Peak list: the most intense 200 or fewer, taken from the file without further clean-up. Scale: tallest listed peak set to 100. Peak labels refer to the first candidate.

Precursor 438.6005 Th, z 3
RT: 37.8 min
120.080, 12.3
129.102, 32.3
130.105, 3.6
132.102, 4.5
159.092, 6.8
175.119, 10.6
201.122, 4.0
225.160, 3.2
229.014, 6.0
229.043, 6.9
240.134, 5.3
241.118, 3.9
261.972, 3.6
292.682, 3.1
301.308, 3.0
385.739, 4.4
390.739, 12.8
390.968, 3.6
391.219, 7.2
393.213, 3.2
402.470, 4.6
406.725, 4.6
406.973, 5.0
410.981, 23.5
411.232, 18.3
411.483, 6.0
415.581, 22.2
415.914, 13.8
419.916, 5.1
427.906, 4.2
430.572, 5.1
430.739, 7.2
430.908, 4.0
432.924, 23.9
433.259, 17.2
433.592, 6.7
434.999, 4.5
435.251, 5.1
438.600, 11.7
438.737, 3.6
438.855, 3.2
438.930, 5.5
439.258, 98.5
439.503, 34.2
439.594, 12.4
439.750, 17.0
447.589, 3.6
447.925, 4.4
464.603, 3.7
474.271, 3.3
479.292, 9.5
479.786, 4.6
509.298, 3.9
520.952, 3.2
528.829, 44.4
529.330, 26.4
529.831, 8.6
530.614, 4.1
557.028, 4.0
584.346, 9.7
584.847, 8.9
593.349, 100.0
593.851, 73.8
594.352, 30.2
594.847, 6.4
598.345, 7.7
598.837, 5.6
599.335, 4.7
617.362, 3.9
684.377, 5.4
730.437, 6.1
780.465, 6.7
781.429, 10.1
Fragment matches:
- y1 +R, 175.12
- y5, 617.36
- y6 +L, 730.44
- y8(2+) +AR, 479.29
- y9(2+) +V, 528.83
- y10(2+) +E, 593.35
- b5, 584.35
- b5(2+), 292.68
- b2-H2O, 240.13
- b2-NH3, 241.12
- b4-NH3, 411.23
- precursor-NH3(3+), 432.92
- precursor(3+), 438.60
- precursor-NH3(3+) 13C, 433.26
- precursor-NH3(3+) 13C2, 433.59
- y9(2+) 13C, 529.33
- y9(2+) 13C2, 529.83
- y10(2+) 13C, 593.85
- y10(2+) 13C2, 594.35
Best match: KEVARLETLVR (0.99)
PTMs: none; Precursor mass error: -2.3 ppm; Share of listed intensity explained: 45%; Backbone bonds with an ion: 6 of 10; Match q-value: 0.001; Source protein: Nuclear mitotic apparatus protein 1 (NUMA1, Q14980); Position in protein: 914-924; Precursor neutral mass: 1312.780 Da; Order not shown by the fragments: A4-R5, E7-V10

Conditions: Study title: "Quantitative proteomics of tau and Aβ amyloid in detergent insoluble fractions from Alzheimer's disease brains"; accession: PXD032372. Derived from Homo sapiens. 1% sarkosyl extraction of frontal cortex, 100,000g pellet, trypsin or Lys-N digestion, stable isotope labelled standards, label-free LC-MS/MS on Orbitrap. Digestion enzyme: Lys-N. The peptide ions were fragmented by HCD; the mass spectrometer was Orbitrap Eclipse.